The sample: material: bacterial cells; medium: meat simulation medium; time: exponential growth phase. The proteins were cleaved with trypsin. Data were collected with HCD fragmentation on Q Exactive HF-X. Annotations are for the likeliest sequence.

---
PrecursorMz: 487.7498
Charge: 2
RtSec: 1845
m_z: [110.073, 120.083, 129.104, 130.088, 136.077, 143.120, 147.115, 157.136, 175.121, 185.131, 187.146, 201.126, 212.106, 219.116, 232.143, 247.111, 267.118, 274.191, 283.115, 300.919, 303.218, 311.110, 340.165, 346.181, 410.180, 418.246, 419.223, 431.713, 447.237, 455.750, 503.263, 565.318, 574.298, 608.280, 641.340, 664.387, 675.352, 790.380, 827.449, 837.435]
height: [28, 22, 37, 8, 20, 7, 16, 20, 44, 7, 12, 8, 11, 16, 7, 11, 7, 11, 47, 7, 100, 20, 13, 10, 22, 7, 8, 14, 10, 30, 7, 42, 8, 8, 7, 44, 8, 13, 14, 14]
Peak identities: 175.12 -> y1 +R | 303.22 -> y2 +K | 418.25 -> y3 +D | 565.32 -> y4 +F | 664.39 -> y5 +V | 827.45 -> y6 +Y | 311.11 -> b2 +M[Oxidation]Y | 410.18 -> b3 +V | 247.11 -> b2-CH4SO | 346.18 -> b3-CH4SO | 608.28 -> b5-CH4SO | 283.12 -> a2 | 455.75 -> precursor-CH4SO++ | 120.08 -> imm. F | 136.08 -> imm. Y
Top candidate: M[Oxidation]YVFDKR 0.99
Modifications: oxidation on M1
Monoisotopic mass: 973.4691 Da
Precursor error: +16.3 ppm
Intensity explained: 59%
Bond coverage: 6 of 6
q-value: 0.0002
From protein: tRNA uridine(34) hydroxylase (ybfQ, A0A1D2JTH6)
Location: 228-234
Organism: Brochothrix thermosphacta
Order taken from the database: none